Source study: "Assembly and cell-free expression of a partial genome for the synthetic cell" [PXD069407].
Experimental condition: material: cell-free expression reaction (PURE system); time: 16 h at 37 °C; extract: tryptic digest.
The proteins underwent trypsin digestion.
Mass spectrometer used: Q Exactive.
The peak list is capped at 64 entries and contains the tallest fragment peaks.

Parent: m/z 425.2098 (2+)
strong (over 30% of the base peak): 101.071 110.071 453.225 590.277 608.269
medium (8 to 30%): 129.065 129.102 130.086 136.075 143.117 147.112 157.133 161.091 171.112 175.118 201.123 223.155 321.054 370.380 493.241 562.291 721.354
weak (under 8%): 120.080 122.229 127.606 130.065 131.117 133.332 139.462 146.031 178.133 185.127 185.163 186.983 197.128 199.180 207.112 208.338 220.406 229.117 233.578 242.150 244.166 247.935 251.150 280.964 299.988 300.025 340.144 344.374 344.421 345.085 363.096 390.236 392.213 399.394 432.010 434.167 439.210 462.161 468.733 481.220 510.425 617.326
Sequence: GALDCSGVK
Estimated confidence: very strong, 99%
Molecular formula: C34H60N10O13S
Calculated monoisotopic mass: 848.4062 Da
Precursor error: -1.4 ppm
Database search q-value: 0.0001
Residues whose order the peaks leave open: G1-A2, S6-V8
Assigned peaks:
101.071 a2
129.065 b2
129.102 y1-H2O
130.086 y1-NH3
147.112 y1
242.150 b3
363.096 internal DCSG
390.236 y4
493.241 y5
608.269 y6
721.354 y7